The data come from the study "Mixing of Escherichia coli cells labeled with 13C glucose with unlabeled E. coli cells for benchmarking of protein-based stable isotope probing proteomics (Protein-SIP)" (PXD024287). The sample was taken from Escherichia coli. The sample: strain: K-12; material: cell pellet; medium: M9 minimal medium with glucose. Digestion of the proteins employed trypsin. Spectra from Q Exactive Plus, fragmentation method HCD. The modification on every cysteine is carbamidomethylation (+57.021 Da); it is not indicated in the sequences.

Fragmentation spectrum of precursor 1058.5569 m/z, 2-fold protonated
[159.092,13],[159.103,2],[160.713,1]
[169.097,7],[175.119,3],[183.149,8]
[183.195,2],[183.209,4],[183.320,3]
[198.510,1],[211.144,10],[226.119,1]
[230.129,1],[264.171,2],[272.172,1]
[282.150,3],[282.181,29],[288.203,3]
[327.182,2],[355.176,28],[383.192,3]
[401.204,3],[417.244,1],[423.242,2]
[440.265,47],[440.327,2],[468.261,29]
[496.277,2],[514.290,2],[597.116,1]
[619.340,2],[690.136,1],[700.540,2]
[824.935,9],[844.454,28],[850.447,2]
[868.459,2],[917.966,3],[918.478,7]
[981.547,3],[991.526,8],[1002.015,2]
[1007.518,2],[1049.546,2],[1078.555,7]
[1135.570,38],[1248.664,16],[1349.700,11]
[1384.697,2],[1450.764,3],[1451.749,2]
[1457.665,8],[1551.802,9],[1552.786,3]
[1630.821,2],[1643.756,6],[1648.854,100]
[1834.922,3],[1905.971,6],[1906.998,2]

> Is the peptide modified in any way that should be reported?
No modifications to list.

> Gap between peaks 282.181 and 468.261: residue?
A residue mass of 186.079, that of tryptophan (W), matches the observed gap of 186.080.

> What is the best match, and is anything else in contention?
1) LPAWPTTTIGSFPQTTEIR | 99%

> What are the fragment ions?
1648.854: y15+; 440.265: a4+; 1135.570: y10+; 282.181: b3+; 468.261: b4+; 844.454: y7+; 355.176: internal PAW; 1248.664: y11+; 159.092: W immonium; 1349.700: y12+; 211.144: b2+; 1551.802: y14+; 824.935: y15++; 991.526: y8+; 183.149: a2+; 1078.555: y9+; 169.097: internal PA; 1905.971: y17+; 401.204: internal PTTT; 175.119: y1+; 917.966: y16++; 1450.764: y13+; 288.203: y2+; 1834.922: y16+; 981.547: b9+; 850.447: b8-H2O+; 1630.821: y15-H2O+; 1002.015: y18++; 868.459: b8+; 619.340: y5+; 1049.546: parent-H2O++; 264.171: b3-H2O+; 514.290: internal PTTTI; 226.119: internal PQ; 417.244: y3+

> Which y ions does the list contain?
y1, y2, y3, y5, y7, y8, y9, y10, y11, y12, y13, y14, y15, y16, y17 and y18.

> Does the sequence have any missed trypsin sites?
Missed sites: 0.

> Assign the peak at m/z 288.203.
It is y2+ at m/z 288.203: the last 2 residues (IR), charge 1+.